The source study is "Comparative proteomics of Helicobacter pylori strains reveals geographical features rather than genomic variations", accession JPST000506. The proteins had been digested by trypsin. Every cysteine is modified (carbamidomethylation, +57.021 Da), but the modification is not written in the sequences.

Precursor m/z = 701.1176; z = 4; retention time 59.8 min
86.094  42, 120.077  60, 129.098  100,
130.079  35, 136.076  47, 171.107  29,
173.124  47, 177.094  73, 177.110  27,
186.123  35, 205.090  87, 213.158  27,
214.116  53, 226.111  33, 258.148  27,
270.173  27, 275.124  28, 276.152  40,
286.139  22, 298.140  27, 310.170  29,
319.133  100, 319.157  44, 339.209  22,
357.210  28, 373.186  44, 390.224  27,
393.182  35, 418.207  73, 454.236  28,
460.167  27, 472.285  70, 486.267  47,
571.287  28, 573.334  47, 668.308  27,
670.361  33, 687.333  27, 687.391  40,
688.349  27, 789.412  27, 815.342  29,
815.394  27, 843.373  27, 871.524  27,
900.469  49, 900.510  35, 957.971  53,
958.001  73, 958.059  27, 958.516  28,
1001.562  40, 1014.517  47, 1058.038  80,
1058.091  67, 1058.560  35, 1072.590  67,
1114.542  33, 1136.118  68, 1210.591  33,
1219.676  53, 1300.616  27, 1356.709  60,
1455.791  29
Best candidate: GFNVIGVSIDSEQVHFAWKNTPVEK
Confidence: secure, 99%
Molecular formula: C128H193N33O38
Intensity explained: 33%
Cleavages seen: 14 of 24
Order taken from the database: G1-V4, I5-V7, S11-Q13, W18-K19, P22-V23, E24-K25
Assignments: {"276.152": "y2", "472.285": "y4", "573.334": "y5", "1001.562": "y8", "1072.590": "y9", "1219.676": "y10", "1356.709": "y11", "1455.791": "y12", "900.469": "y15^2", "957.971": "y16^2", "1014.517": "y17^2", "418.207": "b4", "687.391": "b7", "1058.038": "b19^2", "258.148": "y2-18", "357.210": "y3-18", "571.287": "b6-17", "670.361": "b7-17", "86.094": "Imm-L/I"}